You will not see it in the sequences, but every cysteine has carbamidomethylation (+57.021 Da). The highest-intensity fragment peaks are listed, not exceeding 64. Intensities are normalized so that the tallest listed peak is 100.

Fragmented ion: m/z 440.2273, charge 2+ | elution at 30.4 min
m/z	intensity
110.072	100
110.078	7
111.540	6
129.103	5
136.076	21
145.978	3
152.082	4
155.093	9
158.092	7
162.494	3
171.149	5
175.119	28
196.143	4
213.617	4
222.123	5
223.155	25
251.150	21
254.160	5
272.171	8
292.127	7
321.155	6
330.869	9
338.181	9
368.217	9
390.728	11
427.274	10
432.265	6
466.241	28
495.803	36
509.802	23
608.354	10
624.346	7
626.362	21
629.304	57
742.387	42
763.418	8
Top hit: HLYQYR - strong
Mass error: +0.2 ppm
Matched intensity: 61%
Cleavages seen: 5 of 5
Precursor neutral mass: 878.440 Da
Order taken from the database: none
Matched peaks: {"110.072": "Imm-H", "629.304": "y4", "742.387": "y5", "466.241": "y3", "175.119": "y1", "223.155": "a2", "251.150": "b2", "136.076": "Imm-Y", "338.181": "y2", "158.092": "y1-NH3", "292.127": "internal-YQ", "321.155": "y2-NH3"}

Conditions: Taxon: Homo sapiens. The experiment used HCD for fragmentation.